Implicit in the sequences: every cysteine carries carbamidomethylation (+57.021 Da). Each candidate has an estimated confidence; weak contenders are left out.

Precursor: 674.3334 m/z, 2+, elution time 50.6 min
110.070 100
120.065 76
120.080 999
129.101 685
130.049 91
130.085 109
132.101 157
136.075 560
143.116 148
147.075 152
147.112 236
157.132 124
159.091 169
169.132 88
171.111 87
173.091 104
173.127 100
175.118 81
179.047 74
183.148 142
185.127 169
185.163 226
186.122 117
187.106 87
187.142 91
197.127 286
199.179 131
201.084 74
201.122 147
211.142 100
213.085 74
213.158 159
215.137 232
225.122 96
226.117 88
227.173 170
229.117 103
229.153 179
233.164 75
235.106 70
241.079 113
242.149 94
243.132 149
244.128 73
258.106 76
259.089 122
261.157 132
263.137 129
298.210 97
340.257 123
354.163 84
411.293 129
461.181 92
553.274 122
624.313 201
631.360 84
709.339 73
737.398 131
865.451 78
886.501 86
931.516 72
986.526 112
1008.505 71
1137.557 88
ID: (-17.03)-QIEEQLACFVK
Estimated probability: 99%
Modifications: cyclisation to pyroglutamate on the N-terminus
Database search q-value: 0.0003
Labelled peaks: {"y1": 147.112, "y4": 553.274, "y5": 624.313, "y6": 737.398, "y7": 865.451, "b2": 225.122, "b3": 354.163, "y1-H2O": 129.101, "y1-NH3": 130.085, "y2-NH3": 229.153, "a2": 197.127, "immonium F": 120.080}

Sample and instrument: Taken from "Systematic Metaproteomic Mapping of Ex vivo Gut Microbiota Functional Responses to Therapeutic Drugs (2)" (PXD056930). Conditions of this sample: organism: human gut metagenome; material: feces (ex vivo cultured gut microbiota). The digest was prepared with trypsin. Data were collected with HCD fragmentation on Orbitrap Exploris 480.